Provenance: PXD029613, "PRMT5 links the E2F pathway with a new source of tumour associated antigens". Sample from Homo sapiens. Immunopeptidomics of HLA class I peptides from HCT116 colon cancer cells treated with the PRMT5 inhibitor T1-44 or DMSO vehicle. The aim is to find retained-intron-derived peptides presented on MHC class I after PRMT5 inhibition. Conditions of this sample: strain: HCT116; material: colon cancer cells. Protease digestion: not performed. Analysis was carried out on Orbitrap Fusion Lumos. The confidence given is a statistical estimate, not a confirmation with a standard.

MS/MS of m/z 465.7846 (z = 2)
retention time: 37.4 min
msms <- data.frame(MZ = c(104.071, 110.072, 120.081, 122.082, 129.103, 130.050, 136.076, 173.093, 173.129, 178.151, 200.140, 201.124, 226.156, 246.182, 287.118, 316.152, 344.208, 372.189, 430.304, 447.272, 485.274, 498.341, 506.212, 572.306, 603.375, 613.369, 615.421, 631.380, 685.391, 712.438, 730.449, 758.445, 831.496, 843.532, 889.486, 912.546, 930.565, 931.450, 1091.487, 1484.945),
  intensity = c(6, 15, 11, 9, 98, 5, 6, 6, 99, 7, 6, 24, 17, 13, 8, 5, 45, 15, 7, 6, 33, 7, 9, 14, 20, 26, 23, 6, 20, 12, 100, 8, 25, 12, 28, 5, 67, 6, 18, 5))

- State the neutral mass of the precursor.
  Taking the proton mass 1.00728 off the m/z and then multiplying by 2 gives 929.555 Da.

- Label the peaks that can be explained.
  a2 (173.129); b2 (201.124); y2 (246.182); b3 (316.152); internal-DGKA (372.189); y4 (430.304); b6 (572.306); y6 (615.421); b7 (685.391); y7-H2O (712.438); y7 (730.449); y8 (843.532); precursor (930.565)

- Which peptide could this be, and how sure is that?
  SLDGKAIKV
Conf.: firm
Other possibilities: none in contention

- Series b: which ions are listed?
  b2, b3, b6 and b7.

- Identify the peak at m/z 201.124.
  m/z 201.124 corresponds to b2, i.e. the first 2 residues (SL), charge 1+.